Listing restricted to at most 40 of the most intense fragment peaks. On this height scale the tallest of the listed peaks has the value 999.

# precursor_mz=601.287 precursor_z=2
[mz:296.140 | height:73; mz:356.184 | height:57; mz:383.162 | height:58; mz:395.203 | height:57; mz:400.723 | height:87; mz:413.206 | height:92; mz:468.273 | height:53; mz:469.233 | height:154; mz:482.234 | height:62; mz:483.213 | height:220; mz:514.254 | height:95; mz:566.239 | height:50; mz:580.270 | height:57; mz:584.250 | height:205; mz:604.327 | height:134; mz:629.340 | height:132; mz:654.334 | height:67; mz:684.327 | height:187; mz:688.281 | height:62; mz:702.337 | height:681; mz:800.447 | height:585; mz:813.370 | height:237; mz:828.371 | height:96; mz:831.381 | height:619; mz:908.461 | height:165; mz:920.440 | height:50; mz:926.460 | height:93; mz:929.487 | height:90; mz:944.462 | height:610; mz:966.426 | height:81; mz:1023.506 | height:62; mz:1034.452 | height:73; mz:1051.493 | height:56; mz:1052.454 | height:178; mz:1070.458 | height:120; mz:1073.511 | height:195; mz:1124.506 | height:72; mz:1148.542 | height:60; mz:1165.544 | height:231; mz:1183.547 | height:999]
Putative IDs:
1. QELETSTGHSL, probability 99%
Elemental formula: C49H80N14O21; Calculated mass: 1200.5622 Da; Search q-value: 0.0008; Source protein: Leucine-rich repeat flightless-interacting protein 1 (LRRFIP1, Q32MZ4); Position in protein: 462-472; Species: Homo sapiens; Neutral mass: 1200.559 Da
Fragment ions:
- 356.184: y3
- 413.206: y4
- 514.254: y5
- 702.337: y7
- 831.381: y8
- 944.462: y9
- 1073.511: y10
- 1070.458: b10
- 395.203: y4-H2O
- 684.327: y7-H2O
- 813.370: y8-H2O
- 926.460: y9-H2O
- 482.234: b4-H2O
- 483.213: b4-NH3
- 584.250: b5-NH3
- 828.371: b8-H2O
- 966.426: b9-NH3
- 1052.454: b10-H2O
- 383.162: STGH internal

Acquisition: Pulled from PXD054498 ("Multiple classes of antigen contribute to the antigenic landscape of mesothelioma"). The sample material stems from Homo sapiens. Sample conditions: material: pleural effusion cells; clinical group: epithelioid malignant pleural mesothelioma; extract: HLA class I peptides (W6/32 immunoprecipitation). The peptides were measured without protease digestion. The experiment used Bruker Daltonics timsTOF series as its mass spectrometer.